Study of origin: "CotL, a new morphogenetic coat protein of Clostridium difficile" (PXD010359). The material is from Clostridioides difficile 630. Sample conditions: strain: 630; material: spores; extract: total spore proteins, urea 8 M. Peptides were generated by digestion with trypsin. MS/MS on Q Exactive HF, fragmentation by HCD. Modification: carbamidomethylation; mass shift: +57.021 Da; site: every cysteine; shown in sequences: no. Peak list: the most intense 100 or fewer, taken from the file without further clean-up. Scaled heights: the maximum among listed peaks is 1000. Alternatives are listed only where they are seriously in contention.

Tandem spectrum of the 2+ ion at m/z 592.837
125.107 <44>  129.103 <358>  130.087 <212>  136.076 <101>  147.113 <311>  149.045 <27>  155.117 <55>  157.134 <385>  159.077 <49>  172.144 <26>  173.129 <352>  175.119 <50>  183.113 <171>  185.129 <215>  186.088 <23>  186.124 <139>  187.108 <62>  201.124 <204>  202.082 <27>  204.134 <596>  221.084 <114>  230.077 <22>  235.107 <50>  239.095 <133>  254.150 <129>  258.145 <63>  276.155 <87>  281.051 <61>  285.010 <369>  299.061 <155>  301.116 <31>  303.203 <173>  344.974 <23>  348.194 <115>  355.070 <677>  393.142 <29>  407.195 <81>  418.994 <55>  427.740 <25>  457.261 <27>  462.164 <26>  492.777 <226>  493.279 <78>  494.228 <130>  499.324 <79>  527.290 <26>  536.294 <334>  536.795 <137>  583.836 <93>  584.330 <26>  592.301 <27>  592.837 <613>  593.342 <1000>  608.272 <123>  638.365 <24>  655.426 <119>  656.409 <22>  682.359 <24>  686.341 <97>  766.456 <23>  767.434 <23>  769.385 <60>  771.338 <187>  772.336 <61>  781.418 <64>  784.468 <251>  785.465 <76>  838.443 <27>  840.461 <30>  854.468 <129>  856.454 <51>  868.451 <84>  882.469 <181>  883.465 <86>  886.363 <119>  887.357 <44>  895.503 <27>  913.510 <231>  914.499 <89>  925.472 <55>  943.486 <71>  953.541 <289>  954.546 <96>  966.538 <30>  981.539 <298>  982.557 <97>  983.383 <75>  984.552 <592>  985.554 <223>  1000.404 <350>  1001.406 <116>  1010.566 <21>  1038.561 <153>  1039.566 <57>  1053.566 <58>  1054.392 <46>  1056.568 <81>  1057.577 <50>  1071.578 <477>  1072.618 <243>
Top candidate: LSAEERPVVGK
Match confidence: 0.99
Other possibilities: none
PTMs: none; Matched intensity: 55%; Bond coverage: 9 of 10; Order not shown by the fragments: P7-V8
Peak assignments: y1-H2O = 129.103 | y1-NH3 = 130.087 | y1 = 147.113 | int. SA = 159.077 | a2 = 173.129 | b2-H2O = 183.113 | y2-H2O = 186.124 | y2-NH3 = 187.108 | b2 = 201.124 | y2 = 204.134 | b3-H2O = 254.150 | y3 = 303.203 | y8 2+ = 457.261 | y9 2+ = 492.777 | y9 2+ M+1 = 493.279 | y5 = 499.324 | y10-H2O 2+ = 527.290 | y10 2+ = 536.294 | y10 2+ M+1 = 536.795 | precursor-H2O 2+ = 583.836 | precursor 2+ = 592.837 | y6 = 655.426 | b6 = 686.341 | y7-H2O = 766.456 | y7 = 784.468 | y7 M+1 = 785.465 | a8 = 854.468 | b8 = 882.469 | b8 M+1 = 883.465 | y8-H2O = 895.503 | y8 = 913.510 | a9 = 953.541 | a9 M+1 = 954.546 | y9-H2O = 966.538 | b9 = 981.539 | y9 = 984.552 | y9 M+1 = 985.554 | a10 = 1010.566 | b10 = 1038.561 | b10 M+1 = 1039.566 | y10-H2O = 1053.566 | y10 = 1071.578
Probably mixed in: IANDYNSMEK [z=2] - b2 = 185.129 | y2 = 276.155 | y3 = 407.195 | y4 = 494.228 | y5 = 608.272 | y6 = 771.338 | y7 = 886.363 | y8 = 1000.404